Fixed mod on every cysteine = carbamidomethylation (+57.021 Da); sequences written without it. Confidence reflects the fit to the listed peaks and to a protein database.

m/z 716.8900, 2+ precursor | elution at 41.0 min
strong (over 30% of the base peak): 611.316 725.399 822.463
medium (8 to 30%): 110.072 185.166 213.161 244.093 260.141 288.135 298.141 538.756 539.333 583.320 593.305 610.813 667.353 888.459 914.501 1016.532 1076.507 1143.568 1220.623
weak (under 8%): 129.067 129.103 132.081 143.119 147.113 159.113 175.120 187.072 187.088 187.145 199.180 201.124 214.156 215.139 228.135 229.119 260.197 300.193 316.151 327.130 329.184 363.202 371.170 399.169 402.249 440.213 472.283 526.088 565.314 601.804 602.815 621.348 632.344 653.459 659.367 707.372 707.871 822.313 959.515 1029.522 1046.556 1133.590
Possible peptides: {"VLSSSHPWGPRPL": "very strong"}
Mods: none; Formula: C66H101N19O17; Monoisotopic mass: 1431.7623 Da; Precursor error: +2.2 ppm; Bond coverage: 8 of 12; Protein match: Sialic acid-binding Ig-like lectin 10 (SIGLEC10, Q96LC7); Residues: 294-306; Residues whose order the peaks leave open: P7-W8, G9-R11, P12-L13
Fragment annotation:
mz,ion
539.333,y5
822.463,y7
959.515,y8
1046.556,y9
1133.590,y10
1220.623,y11
610.813,y11^2
667.353,y12^2
213.161,b2
300.193,b3
611.316,b6
602.815,b11^2
1029.522,y9-NH3
601.804,y11-H2O^2
593.305,b6-H2O
185.166,a2
583.320,a6
201.124,int. LS
110.072,imm H

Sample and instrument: The sample under study is from Homo sapiens. Fragmentation technique: HCD.